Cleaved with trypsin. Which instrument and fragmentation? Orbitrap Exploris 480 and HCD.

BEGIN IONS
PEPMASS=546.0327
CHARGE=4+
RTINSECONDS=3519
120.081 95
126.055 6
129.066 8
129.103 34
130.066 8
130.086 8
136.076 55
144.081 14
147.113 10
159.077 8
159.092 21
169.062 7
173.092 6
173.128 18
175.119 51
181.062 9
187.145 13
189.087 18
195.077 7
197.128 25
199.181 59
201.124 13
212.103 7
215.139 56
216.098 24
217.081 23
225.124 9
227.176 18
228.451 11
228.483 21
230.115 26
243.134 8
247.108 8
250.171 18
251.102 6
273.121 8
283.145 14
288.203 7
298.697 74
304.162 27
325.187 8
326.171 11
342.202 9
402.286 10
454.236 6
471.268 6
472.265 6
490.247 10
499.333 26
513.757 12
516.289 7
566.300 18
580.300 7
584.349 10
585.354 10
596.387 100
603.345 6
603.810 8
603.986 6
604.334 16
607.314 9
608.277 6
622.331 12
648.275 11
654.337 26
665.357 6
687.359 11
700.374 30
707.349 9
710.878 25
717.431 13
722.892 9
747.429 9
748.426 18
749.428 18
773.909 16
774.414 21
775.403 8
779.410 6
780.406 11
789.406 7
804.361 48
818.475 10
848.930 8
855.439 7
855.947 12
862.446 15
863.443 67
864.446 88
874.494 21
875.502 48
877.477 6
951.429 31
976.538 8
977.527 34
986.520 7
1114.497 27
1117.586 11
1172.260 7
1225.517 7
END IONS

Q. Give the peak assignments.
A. 596.387: y5 | 120.081: immonium F | 298.697: y5²⁺ | 215.139: a2 | 136.076: immonium Y | 175.119: y1 | 700.374: y12²⁺ | 499.333: y4 | 774.414: y13²⁺ M+1 | 250.171: y4²⁺ | 773.909: y13²⁺ | 855.947: y14²⁺ M+1 | 622.331: y10²⁺ | 326.171: b3-H2O | 402.286: y3 | 225.124: b2-H2O | 243.134: b2 | 855.439: y14²⁺

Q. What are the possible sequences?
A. ELTQYFGVNDRFDPPVKR (firm)

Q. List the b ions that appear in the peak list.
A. b2.

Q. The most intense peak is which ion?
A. The ion at m/z 596.387 is y5, corresponding to the last 5 residues (PPVKR), charge 1+.

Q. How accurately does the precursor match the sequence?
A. Compared with the calculated m/z (546.0326), the error amounts to +0.1 ppm.

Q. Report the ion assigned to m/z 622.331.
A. What appears at m/z 622.331 is y10²⁺, namely the last 10 residues (NDRFDPPVKR), charge 2+.